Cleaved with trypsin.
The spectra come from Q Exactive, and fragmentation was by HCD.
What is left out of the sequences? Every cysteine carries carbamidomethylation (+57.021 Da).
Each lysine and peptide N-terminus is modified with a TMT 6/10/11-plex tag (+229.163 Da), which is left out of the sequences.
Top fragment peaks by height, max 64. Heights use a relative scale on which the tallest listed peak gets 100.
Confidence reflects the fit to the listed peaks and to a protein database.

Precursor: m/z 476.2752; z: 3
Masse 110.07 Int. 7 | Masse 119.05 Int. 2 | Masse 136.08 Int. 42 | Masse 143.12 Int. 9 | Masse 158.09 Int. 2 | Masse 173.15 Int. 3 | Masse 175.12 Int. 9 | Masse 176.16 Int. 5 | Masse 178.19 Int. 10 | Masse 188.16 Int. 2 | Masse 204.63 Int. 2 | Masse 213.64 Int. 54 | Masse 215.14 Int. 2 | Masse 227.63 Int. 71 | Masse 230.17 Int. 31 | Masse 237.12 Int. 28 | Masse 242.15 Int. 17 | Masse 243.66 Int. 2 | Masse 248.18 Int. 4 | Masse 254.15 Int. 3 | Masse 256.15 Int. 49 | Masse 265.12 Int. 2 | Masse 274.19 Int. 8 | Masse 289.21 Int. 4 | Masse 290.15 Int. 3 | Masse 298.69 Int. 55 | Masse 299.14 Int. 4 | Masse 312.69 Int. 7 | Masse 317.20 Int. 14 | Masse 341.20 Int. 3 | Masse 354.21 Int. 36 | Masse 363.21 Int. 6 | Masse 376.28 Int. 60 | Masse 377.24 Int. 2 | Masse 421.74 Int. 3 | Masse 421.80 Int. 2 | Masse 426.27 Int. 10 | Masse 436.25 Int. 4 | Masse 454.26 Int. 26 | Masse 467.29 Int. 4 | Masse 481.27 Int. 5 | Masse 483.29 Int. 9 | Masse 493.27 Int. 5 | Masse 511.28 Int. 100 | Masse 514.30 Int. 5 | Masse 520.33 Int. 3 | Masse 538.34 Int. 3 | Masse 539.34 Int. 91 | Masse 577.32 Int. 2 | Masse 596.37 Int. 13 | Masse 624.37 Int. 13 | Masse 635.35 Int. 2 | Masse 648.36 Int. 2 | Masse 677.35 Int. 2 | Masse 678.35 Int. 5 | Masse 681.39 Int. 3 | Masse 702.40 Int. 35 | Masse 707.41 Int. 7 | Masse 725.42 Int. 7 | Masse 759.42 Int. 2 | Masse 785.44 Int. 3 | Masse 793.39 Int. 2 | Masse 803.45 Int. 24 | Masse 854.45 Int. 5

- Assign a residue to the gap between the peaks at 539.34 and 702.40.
  The peaks are 163.06 apart, matching tyrosine (Y) with residue mass 163.06.

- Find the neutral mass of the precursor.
  The value is 1425.804 Da, the product of (m/z − 1.00728) and 3.

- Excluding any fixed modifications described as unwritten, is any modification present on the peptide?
  No modification to report.

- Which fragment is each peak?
  y1 (376.28), y2 (539.34), y3 (702.40), y4 (803.45), b1 (317.20), b2 (454.26), b2 2+ (227.63), b3 (511.28), b3 2+ (256.15), b4 (624.37), b4 2+ (312.69), b5 (725.42), b5 2+ (363.21), y4-H2O (785.44), b2-H2O (436.25), b3-H2O (493.27), b5-H2O (707.41), b5-H2O 2+ (354.21), a1 (289.21), a2 (426.27), a3 (483.29), a4 (596.37), internal IT (215.14), internal TY-CO (237.12), internal TY (265.12), immonium H (110.07), immonium Y (136.08), whole tag (230.17)

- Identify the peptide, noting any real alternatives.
  SHGITYYK
How sure: confident, 99%

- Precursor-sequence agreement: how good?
  Error +1.1 ppm vs. calculated m/z 476.2747.

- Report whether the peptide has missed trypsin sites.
  No site was missed.